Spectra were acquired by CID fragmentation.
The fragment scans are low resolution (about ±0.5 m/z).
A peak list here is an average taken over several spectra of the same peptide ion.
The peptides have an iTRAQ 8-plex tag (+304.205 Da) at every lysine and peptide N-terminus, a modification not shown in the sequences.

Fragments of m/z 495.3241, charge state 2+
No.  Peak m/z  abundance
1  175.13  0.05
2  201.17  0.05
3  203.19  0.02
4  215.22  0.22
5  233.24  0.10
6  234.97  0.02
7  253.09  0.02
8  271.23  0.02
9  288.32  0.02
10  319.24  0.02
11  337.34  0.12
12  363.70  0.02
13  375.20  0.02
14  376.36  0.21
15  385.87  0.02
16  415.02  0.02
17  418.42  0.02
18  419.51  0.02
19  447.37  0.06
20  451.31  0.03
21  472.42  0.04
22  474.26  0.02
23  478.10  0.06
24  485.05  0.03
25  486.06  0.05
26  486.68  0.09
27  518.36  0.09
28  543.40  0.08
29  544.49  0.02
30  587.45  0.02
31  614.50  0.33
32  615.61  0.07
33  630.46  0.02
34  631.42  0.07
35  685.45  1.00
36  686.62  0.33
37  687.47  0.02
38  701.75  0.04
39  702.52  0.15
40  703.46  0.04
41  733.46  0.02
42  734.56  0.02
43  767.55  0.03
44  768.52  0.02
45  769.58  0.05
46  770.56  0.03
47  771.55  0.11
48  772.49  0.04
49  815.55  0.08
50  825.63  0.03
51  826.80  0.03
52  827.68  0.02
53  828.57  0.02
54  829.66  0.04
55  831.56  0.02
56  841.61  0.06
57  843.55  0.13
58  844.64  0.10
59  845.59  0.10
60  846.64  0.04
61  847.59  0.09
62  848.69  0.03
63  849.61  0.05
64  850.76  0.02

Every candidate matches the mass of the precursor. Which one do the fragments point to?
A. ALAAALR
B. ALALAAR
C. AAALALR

(C)
b and y ions matched to peaks: 8 for A, 5 for B and 11 for C.

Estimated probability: 0.99
What each peak is: 175.13 [y1]; 271.23 [y2-17]; 288.32 [y2]; 376.36 [b1]; 447.37 [b2]; 472.42 [y4]; 486.68 [precursor-18^2]; 518.36 [b3]; 543.40 [y5]; 544.49 [y5 isotope]; 614.50 [y6]; 615.61 [y6 isotope]; 631.42 [b4]; 702.52 [b5]; 703.46 [b5 isotope]; 815.55 [b6]